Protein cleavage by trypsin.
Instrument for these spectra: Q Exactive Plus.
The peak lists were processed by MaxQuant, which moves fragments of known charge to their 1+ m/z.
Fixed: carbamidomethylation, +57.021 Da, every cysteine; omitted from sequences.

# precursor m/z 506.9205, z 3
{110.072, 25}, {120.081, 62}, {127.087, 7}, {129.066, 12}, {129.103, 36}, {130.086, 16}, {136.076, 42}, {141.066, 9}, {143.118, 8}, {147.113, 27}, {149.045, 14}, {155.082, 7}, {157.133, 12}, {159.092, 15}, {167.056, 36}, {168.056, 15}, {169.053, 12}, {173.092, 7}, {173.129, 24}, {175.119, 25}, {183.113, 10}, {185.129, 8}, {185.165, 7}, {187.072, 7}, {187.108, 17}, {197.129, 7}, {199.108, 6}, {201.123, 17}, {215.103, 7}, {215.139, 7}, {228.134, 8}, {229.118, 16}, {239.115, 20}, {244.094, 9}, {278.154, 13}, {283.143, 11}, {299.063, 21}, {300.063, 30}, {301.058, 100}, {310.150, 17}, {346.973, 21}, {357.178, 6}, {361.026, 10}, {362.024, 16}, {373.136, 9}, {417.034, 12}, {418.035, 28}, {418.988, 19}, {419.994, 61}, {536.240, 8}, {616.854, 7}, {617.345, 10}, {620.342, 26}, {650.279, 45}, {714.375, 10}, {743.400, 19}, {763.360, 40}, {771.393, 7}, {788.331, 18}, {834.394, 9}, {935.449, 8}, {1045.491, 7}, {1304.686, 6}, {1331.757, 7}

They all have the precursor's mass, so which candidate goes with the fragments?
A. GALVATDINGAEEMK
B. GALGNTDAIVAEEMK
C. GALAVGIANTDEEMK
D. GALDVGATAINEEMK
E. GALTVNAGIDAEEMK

D, namely GALDVGATAINEEMK. Compare the matched b and y ions: 4 for A, 4 for B, 4 for C, 9 for D and 4 for E.

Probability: 99%
Fragment annotation: 650.279 -> y5; 763.360 -> y6; 129.103 -> y1-H2O; 147.113 -> y1; 130.086 -> y1-NH3; 278.154 -> y2; 129.066 -> b2; 834.394 -> y7; 536.240 -> y4; 935.449 -> y8; 1045.491 -> y10-H2O; 357.178 -> b4